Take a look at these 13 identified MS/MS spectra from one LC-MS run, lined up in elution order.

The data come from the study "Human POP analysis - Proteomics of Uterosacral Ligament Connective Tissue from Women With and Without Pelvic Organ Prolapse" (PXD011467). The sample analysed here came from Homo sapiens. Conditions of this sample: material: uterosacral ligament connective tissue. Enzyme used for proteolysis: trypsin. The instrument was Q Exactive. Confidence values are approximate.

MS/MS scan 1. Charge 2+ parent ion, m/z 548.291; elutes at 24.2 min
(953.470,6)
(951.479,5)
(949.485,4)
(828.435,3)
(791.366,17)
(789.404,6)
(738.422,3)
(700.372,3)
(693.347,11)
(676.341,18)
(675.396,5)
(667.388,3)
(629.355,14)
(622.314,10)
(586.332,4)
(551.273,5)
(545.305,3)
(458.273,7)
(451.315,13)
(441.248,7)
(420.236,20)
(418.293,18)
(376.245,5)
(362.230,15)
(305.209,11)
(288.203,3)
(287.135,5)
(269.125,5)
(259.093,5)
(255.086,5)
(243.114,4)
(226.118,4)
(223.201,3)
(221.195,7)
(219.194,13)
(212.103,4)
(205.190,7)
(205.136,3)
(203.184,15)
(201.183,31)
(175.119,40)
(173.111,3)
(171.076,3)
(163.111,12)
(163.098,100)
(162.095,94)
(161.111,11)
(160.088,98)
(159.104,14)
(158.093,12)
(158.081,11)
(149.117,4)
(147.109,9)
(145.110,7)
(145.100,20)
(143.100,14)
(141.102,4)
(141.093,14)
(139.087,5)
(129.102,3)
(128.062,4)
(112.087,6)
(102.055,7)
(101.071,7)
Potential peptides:
#1 (+304.21)-DAMADIR	85%
Monoisotopic mass: 1094.5697 Da; Share of listed intensity explained: 16%; Backbone bonds with an ion: 5 of 6; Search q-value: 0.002; Precursor neutral mass: 1094.567 Da; Order taken from the database: A2-M3
What each peak is:
m/z 112.087: imm R-NH3
m/z 158.093: y1-NH3
m/z 175.119: y1
m/z 288.203: y2
m/z 305.209: whole tag
m/z 420.236: b1
m/z 622.314: b3
m/z 676.341: y6
m/z 693.347: b4

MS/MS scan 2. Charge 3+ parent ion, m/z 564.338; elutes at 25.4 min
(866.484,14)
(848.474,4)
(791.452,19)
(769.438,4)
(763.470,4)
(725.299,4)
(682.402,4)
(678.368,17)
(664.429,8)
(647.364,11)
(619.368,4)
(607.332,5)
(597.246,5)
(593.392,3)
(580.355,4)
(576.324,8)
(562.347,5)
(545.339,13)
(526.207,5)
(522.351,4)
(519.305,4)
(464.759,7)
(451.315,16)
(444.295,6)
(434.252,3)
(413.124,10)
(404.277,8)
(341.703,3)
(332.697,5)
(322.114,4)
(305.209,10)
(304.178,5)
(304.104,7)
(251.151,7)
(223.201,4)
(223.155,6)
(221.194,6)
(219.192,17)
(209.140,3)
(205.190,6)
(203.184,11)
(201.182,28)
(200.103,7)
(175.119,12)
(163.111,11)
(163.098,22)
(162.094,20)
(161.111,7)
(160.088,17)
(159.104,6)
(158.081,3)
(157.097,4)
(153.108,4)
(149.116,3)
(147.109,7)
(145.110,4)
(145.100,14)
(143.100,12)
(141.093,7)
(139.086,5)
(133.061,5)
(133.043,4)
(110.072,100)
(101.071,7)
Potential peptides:
#1 (+304.21)-SGGTALHVAAAK(+304.21)	99%
Monoisotopic mass: 1689.9987 Da; Share of listed intensity explained: 32%; Backbone bonds with an ion: 8 of 11; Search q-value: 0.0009; Precursor neutral mass: 1689.992 Da; Order taken from the database: S1-T4
What each peak is:
m/z 110.072: imm H
m/z 305.209: whole tag
m/z 451.315: y1
m/z 464.759: b7++
m/z 522.351: y2
m/z 576.324: b10-H2O++
m/z 593.392: y3
m/z 607.332: b4
m/z 664.429: y4
m/z 678.368: b5
m/z 791.452: b6

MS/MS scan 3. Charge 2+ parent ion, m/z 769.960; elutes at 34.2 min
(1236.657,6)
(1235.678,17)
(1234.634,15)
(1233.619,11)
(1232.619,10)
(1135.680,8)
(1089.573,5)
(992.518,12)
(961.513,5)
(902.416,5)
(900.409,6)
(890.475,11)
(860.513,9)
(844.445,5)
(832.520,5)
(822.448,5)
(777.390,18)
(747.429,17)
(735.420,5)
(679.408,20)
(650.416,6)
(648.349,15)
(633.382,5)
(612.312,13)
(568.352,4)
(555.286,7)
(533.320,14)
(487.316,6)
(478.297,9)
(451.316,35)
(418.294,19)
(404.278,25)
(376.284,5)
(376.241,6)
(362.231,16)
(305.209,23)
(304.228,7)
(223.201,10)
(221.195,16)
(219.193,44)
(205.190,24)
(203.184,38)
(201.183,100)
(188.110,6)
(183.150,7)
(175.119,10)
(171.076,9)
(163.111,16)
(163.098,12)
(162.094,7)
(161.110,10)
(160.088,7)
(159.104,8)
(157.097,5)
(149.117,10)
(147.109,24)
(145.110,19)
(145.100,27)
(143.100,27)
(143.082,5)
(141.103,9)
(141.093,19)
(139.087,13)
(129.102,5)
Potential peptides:
#1 (+304.21)-VTQNLPMK(+304.21)	90%
Monoisotopic mass: 1537.9112 Da; Share of listed intensity explained: 17%; Backbone bonds with an ion: 5 of 7; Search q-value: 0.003; Precursor neutral mass: 1537.905 Da; Order taken from the database: T2-Q3, P6-M7
What each peak is:
m/z 305.209: whole tag
m/z 376.284: a1
m/z 404.278: b1
m/z 451.316: y1
m/z 487.316: b2-H2O
m/z 633.382: b3
m/z 679.408: y3
m/z 747.429: b4
m/z 832.520: a5
m/z 860.513: b5
Probably mixed in: (+304.21)-LDDEIAQK(+304.21)/2 at m/z 770.44, with b2 533.320, b3 648.349, b4 777.390, b5 890.475, b6 961.513, b7 1089.573

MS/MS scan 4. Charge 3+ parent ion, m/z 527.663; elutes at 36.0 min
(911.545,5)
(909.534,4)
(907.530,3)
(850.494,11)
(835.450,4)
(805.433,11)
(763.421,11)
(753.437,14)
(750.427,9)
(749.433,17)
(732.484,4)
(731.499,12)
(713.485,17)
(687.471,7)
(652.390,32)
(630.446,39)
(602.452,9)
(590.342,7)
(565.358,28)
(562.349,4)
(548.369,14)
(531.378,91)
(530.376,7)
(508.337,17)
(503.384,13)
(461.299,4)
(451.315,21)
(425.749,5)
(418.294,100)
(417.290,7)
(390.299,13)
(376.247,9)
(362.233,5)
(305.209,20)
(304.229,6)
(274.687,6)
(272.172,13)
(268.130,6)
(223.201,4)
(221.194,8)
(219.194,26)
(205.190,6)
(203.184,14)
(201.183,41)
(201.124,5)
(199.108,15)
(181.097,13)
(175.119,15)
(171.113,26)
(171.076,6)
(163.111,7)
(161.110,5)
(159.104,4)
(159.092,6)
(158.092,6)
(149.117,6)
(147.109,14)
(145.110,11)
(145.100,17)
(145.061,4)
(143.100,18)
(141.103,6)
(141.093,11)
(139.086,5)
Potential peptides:
#1 (+304.21)-LLVTPTSGGK(+304.21)	99%
Monoisotopic mass: 1579.9759 Da; Share of listed intensity explained: 56%; Backbone bonds with an ion: 9 of 9; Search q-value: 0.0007; Precursor neutral mass: 1579.967 Da; Order taken from the database: none
What each peak is:
m/z 145.061: SG internal
m/z 171.113: TP-CO internal
m/z 181.097: TP-H2O internal
m/z 199.108: TP internal
m/z 201.124: VT internal
m/z 305.209: whole tag
m/z 390.299: a1
m/z 418.294: b1
m/z 425.749: y6++
m/z 451.315: y1
m/z 503.384: a2
m/z 508.337: y2
m/z 531.378: b2
m/z 565.358: y3
m/z 602.452: a3
m/z 630.446: b3
m/z 652.390: y4
m/z 713.485: b4-H2O
m/z 731.499: b4
m/z 753.437: y5
m/z 850.494: y6

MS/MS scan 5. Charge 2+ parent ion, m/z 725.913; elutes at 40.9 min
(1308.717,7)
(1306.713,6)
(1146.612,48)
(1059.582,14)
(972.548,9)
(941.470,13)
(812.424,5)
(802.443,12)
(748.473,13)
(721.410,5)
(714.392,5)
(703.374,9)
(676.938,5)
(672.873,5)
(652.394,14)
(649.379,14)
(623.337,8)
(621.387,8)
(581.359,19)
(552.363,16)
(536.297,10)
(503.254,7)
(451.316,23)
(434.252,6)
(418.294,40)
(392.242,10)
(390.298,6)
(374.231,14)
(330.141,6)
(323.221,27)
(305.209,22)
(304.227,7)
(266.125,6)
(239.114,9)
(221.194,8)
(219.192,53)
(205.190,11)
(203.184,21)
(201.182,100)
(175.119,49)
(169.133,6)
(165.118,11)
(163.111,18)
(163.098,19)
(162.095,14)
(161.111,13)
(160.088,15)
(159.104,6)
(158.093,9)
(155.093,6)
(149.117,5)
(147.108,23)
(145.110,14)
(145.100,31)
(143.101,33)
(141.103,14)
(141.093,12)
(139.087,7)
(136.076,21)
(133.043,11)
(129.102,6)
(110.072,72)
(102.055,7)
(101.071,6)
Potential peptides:
#1 (+304.21)-SSGIVSLGVGDR	90%
Monoisotopic mass: 1449.8094 Da; Share of listed intensity explained: 15%; Backbone bonds with an ion: 7 of 11; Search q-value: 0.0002; Precursor neutral mass: 1449.811 Da; Order taken from the database: S6-L7, G8-D11
What each peak is:
m/z 158.093: y1-NH3
m/z 175.119: y1
m/z 330.141: y3-NH3
m/z 392.242: b1
m/z 503.254: y5
m/z 536.297: b3
m/z 621.387: a4
m/z 649.379: b4
m/z 703.374: y7
m/z 802.443: y8
m/z 972.548: y10
m/z 1059.582: y11

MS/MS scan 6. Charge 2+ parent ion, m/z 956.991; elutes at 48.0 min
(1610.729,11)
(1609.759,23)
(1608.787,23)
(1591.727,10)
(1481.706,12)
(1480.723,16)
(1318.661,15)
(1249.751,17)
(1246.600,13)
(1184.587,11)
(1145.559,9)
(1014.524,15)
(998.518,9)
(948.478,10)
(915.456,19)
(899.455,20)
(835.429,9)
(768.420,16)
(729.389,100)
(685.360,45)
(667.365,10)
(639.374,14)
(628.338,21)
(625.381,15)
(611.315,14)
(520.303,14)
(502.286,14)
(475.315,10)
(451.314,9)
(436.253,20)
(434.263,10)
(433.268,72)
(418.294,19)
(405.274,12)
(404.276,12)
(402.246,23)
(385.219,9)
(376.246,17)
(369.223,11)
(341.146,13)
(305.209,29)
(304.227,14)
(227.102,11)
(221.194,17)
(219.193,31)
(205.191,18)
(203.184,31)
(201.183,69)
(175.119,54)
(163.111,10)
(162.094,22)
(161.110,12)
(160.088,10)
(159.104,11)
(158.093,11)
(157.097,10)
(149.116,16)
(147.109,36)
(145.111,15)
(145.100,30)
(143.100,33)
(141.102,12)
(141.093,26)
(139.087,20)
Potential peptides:
#1 (+304.21)-QSFTMVADTPENLR	99%
Monoisotopic mass: 1911.9667 Da; Share of listed intensity explained: 40%; Backbone bonds with an ion: 10 of 13; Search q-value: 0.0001; Precursor neutral mass: 1911.967 Da; Order taken from the database: A7-D8, P10-E11, N12-L13
What each peak is:
m/z 158.093: y1-NH3
m/z 175.119: y1
m/z 341.146: PEN internal
m/z 385.219: y3-NH3
m/z 402.246: y3
m/z 405.274: a1
m/z 433.268: b1
m/z 502.286: b2-H2O
m/z 520.303: b2
m/z 611.315: y5-NH3
m/z 628.338: y5
m/z 639.374: a3
m/z 667.365: b3
m/z 729.389: y6
m/z 768.420: b4
m/z 899.455: b5
m/z 915.456: y8
m/z 948.478: prec-NH3++
m/z 998.518: b6
m/z 1014.524: y9
m/z 1145.559: y10
m/z 1184.587: b8
m/z 1246.600: y11
m/z 1480.723: y13

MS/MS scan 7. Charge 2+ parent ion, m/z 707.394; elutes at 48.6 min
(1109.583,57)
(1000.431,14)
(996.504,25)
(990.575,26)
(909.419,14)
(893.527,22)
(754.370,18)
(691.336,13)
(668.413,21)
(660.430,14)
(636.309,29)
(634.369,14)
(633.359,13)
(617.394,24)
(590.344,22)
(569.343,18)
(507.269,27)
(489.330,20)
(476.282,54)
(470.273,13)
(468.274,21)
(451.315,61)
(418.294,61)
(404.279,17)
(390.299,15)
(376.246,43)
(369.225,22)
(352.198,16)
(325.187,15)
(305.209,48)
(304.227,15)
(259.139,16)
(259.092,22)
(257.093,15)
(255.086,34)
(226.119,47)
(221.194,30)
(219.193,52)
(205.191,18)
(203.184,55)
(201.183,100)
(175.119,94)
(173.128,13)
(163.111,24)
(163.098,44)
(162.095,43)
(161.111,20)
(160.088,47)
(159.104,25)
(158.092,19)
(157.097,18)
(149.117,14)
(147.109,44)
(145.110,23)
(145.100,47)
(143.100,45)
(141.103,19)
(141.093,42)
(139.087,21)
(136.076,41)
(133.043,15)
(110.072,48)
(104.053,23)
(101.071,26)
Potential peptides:
#1 (+304.21)-LLEYDTVTR	95%
Monoisotopic mass: 1412.7818 Da; Share of listed intensity explained: 18%; Backbone bonds with an ion: 4 of 8; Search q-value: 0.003; Precursor neutral mass: 1412.773 Da; Order taken from the database: L2-E3, Y4-D5, T6-T8
What each peak is:
m/z 136.076: imm Y
m/z 158.092: y1-NH3
m/z 175.119: y1
m/z 259.139: y2-NH3
m/z 390.299: a1
m/z 418.294: b1
m/z 476.282: y4
m/z 660.430: b3
m/z 754.370: y6
m/z 996.504: y8
Probably mixed in: (+304.21)-SDEFGC(+57.02)MPPQVVTPPR/3 at m/z 707.68, with y3 369.225, y4 470.273, b2 507.269, y5 569.343, y6 668.413, y9 990.575, b6 1000.431

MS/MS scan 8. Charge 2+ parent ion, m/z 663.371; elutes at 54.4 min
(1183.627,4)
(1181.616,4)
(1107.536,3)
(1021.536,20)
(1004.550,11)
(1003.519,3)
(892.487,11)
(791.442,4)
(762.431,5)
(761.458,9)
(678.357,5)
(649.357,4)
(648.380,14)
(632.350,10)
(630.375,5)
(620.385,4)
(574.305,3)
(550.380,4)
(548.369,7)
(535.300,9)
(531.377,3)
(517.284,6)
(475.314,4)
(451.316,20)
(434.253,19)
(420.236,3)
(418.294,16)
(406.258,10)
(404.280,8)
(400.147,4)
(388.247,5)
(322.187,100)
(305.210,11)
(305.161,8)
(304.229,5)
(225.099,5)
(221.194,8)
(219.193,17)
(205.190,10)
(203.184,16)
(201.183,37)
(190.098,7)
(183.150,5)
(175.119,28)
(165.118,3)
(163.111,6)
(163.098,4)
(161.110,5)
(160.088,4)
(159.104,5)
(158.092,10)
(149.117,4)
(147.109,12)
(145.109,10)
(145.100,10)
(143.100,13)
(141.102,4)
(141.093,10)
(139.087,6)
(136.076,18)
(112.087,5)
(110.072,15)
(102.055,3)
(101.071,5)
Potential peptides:
#1 (+304.21)-ETLLQDFR	99%
Monoisotopic mass: 1324.7294 Da; Share of listed intensity explained: 43%; Backbone bonds with an ion: 6 of 7; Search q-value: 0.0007; Precursor neutral mass: 1324.727 Da; Order taken from the database: Q5-D6
What each peak is:
m/z 101.071: imm Q
m/z 102.055: imm E
m/z 112.087: imm R-NH3
m/z 158.092: y1-NH3
m/z 175.119: y1
m/z 305.161: y2-NH3
m/z 305.210: whole tag
m/z 322.187: y2
m/z 406.258: a1
m/z 434.253: b1
m/z 517.284: b2-H2O
m/z 535.300: b2
m/z 620.385: a3
m/z 630.375: b3-H2O
m/z 648.380: b3
m/z 678.357: y5
m/z 761.458: b4
m/z 791.442: y6
m/z 892.487: y7
m/z 1004.550: b6

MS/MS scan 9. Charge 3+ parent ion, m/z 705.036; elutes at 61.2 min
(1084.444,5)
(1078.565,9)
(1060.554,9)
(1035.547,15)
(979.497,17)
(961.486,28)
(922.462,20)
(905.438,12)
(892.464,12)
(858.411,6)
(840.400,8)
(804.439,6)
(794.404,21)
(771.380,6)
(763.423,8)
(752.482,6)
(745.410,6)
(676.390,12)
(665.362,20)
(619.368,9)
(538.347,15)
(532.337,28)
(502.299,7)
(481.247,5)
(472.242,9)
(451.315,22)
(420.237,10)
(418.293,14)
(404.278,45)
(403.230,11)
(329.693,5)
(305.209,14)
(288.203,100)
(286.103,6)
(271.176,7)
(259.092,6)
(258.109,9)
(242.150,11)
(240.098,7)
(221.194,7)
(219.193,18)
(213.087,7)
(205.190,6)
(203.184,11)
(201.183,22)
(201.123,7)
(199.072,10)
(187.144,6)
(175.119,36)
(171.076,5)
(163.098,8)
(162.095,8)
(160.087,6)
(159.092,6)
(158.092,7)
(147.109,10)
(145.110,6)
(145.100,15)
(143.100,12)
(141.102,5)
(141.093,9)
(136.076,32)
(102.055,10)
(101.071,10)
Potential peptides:
#1 (+304.21)-VQSGSESVIQEYVDLR	99%
Monoisotopic mass: 2112.1006 Da; Share of listed intensity explained: 61%; Backbone bonds with an ion: 15 of 15; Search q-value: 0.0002; Precursor neutral mass: 2112.086 Da; Order taken from the database: none
What each peak is:
m/z 101.071: imm Q
m/z 102.055: imm E
m/z 136.076: imm Y
m/z 158.092: y1-NH3
m/z 175.119: y1
m/z 240.098: QE-H2O internal
m/z 242.150: IQ internal
m/z 258.109: QE internal
m/z 271.176: y2-NH3
m/z 288.203: y2
m/z 403.230: y3
m/z 404.278: b1
m/z 502.299: y4
m/z 532.337: b2
m/z 619.368: b3
m/z 665.362: y5
m/z 676.390: b4
m/z 745.410: b5-H2O
m/z 763.423: b5
m/z 794.404: y6
m/z 892.464: b6
m/z 905.438: y7-NH3
m/z 922.462: y7
m/z 961.486: b7-H2O
m/z 979.497: b7
m/z 1035.547: y8
m/z 1060.554: b8-H2O
m/z 1078.565: b8

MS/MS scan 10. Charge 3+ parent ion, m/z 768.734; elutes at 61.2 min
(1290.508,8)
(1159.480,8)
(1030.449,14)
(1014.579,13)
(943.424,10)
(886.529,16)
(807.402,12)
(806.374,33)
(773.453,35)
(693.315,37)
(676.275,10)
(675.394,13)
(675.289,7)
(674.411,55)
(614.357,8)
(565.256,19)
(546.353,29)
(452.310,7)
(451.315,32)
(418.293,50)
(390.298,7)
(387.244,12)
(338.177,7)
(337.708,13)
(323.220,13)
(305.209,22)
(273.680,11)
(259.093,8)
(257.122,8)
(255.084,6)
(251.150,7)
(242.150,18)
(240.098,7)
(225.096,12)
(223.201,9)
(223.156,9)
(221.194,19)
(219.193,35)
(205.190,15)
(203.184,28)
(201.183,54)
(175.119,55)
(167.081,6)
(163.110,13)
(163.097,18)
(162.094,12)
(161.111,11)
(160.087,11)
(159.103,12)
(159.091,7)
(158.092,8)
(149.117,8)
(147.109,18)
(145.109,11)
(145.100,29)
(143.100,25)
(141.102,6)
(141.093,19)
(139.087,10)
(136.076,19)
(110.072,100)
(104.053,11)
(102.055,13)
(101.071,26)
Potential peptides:
#1 (+304.21)-LQQVLQMESHIQSTSDR	90%
Monoisotopic mass: 2303.1846 Da; Share of listed intensity explained: 36%; Backbone bonds with an ion: 6 of 16; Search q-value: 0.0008; Precursor neutral mass: 2303.180 Da; Order taken from the database: V4-I11, S13-D16
What each peak is:
m/z 101.071: imm Q
m/z 102.055: imm E
m/z 104.053: imm M
m/z 110.072: imm H
m/z 158.092: y1-NH3
m/z 175.119: y1
m/z 305.209: whole tag
m/z 390.298: a1
m/z 418.293: b1
m/z 546.353: b2
m/z 565.256: y5
m/z 674.411: b3
m/z 693.315: y6

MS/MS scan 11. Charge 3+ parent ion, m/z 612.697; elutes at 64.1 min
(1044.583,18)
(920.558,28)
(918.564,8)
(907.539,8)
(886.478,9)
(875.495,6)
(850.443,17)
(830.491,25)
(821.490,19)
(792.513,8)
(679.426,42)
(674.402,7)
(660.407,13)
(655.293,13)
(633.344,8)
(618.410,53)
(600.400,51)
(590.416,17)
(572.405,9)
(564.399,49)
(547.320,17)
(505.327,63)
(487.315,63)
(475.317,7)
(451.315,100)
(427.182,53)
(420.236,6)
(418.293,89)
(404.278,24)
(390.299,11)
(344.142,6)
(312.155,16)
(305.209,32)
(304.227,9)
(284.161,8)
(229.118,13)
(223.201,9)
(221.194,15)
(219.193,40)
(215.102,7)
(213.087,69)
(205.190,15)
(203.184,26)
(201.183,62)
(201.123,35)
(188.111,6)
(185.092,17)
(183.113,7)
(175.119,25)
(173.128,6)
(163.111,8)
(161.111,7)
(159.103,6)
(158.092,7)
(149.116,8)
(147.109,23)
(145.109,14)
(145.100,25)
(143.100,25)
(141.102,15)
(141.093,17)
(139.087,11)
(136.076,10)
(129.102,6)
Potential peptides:
#1 (+304.21)-ISIPDVDLDLK(+304.21)	99%
Monoisotopic mass: 1835.0865 Da; Share of listed intensity explained: 60%; Backbone bonds with an ion: 9 of 10; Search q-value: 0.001; Precursor neutral mass: 1835.069 Da; Order taken from the database: P4-D5
What each peak is:
m/z 173.128: SI-CO internal
m/z 183.113: SI-H2O internal
m/z 185.092: PD-CO internal
m/z 201.123: SI internal
m/z 213.087: PD internal
m/z 215.102: DV internal
m/z 229.118: DL internal
m/z 305.209: whole tag
m/z 312.155: PDV internal
m/z 344.142: DLD internal
m/z 390.299: a1
m/z 418.293: b1
m/z 427.182: PDVD internal
m/z 451.315: y1
m/z 487.315: b2-H2O
m/z 505.327: b2
m/z 564.399: y2
m/z 590.416: a3
m/z 600.400: b3-H2O
m/z 618.410: b3
m/z 655.293: PDVDLD internal
m/z 679.426: y3
m/z 792.513: y4
m/z 830.491: b5
m/z 907.539: y5
m/z 1044.583: b7

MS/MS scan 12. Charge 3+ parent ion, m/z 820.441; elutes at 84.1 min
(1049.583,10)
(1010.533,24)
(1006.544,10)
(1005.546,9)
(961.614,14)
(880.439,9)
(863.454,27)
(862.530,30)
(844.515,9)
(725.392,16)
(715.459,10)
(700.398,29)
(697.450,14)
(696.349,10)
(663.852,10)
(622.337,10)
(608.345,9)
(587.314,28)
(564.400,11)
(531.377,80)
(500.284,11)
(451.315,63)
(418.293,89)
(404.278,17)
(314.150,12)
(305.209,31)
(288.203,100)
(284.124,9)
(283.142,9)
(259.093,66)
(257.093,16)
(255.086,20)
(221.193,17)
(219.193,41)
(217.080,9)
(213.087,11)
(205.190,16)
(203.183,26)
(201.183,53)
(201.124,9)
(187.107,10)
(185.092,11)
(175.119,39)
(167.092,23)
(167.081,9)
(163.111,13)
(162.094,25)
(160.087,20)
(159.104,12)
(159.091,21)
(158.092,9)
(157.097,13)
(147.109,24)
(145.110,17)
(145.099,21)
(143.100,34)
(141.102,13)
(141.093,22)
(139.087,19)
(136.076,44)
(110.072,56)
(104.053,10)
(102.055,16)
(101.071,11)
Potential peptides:
#1 (+304.21)-LLPSFVSSENAFYLSPDIR	99%
Monoisotopic mass: 2458.3051 Da; Share of listed intensity explained: 39%; Backbone bonds with an ion: 12 of 18; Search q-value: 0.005; Precursor neutral mass: 2458.301 Da; Order taken from the database: P3-S4, S7-A11, P16-D17
What each peak is:
m/z 102.055: imm E
m/z 136.076: imm Y
m/z 158.092: y1-NH3
m/z 175.119: y1
m/z 288.203: y2
m/z 418.293: b1
m/z 500.284: y4
m/z 531.377: b2
m/z 587.314: y5
m/z 697.450: b4-H2O
m/z 700.398: y6
m/z 715.459: b4
m/z 844.515: b5-H2O
m/z 862.530: b5
m/z 863.454: y7
m/z 961.614: b6
m/z 1010.533: y8

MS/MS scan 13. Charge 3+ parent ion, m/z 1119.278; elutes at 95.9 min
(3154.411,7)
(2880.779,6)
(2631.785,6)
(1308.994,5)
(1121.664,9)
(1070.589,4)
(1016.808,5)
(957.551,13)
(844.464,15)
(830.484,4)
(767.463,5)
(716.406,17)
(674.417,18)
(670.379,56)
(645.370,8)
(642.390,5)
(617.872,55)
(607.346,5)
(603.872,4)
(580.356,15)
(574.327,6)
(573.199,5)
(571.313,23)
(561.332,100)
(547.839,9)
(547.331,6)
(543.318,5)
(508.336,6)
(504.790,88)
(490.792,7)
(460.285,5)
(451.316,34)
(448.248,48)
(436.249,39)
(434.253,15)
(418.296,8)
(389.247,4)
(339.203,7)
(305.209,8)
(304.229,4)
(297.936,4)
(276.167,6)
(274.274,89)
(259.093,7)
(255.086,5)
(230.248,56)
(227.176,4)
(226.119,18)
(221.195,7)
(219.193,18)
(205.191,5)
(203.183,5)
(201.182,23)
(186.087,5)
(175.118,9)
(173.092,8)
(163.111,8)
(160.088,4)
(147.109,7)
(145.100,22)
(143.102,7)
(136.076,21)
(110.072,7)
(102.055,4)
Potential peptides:
#1 (+304.21)-EHVPQLLLLLTAGQSEDSYLQAANALTR	99%
Monoisotopic mass: 3354.8090 Da; Share of listed intensity explained: 57%; Backbone bonds with an ion: 17 of 27; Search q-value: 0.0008; Precursor neutral mass: 3354.812 Da; Order taken from the database: P4-Q5, L10-Y19
What each peak is:
m/z 102.055: imm E
m/z 110.072: imm H
m/z 136.076: imm Y
m/z 173.092: TA internal
m/z 175.118: y1
m/z 186.087: GQ internal
m/z 226.119: PQ internal
m/z 227.176: LL internal
m/z 276.167: y2
m/z 305.209: whole tag
m/z 339.203: PQL internal
m/z 389.247: y3
m/z 434.253: b1
m/z 448.248: b5++
m/z 460.285: y4
m/z 504.790: b6++
m/z 543.318: a2
m/z 561.332: b7++
m/z 571.313: b2
m/z 574.327: y5
m/z 617.872: b8++
m/z 642.390: a3
m/z 645.370: y6
m/z 670.379: b3
m/z 674.417: b9++
m/z 716.406: y7
m/z 844.464: y8
m/z 957.551: y9
m/z 1121.664: b7